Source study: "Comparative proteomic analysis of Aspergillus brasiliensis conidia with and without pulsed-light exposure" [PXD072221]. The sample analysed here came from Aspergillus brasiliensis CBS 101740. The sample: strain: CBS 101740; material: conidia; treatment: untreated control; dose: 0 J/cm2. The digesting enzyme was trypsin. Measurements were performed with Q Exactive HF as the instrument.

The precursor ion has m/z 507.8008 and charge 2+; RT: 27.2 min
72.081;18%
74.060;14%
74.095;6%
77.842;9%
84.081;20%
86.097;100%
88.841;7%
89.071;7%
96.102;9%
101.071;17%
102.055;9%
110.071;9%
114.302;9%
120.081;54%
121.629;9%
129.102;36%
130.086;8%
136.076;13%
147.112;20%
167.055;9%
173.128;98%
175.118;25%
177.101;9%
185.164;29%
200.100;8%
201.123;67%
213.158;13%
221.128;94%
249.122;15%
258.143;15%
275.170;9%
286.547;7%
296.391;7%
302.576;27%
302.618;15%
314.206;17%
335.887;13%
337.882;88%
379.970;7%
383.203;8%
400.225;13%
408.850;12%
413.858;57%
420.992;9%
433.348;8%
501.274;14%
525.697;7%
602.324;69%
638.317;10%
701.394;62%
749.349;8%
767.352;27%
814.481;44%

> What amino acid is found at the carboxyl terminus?
It is arginine (R).

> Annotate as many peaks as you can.
immonium V: 72.081
immonium T: 74.060
immonium L/I: 86.097
immonium Q: 101.071
a2: 173.128
y1: 175.118
IV-CO internal: 185.164
b2: 201.123
IV internal: 213.158
b3: 314.206
y3-NH3: 383.203
y3: 400.225
y4: 501.274
y5: 602.324
y6: 701.394
y7: 814.481

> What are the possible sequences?
SIIVTTPQR
Estimated probability: 99%

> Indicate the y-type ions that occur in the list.
y1, y3, y4, y5, y6 and y7.

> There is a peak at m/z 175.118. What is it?
At m/z 175.118 the ion is y1, which denotes the last residue (R), charge 1+.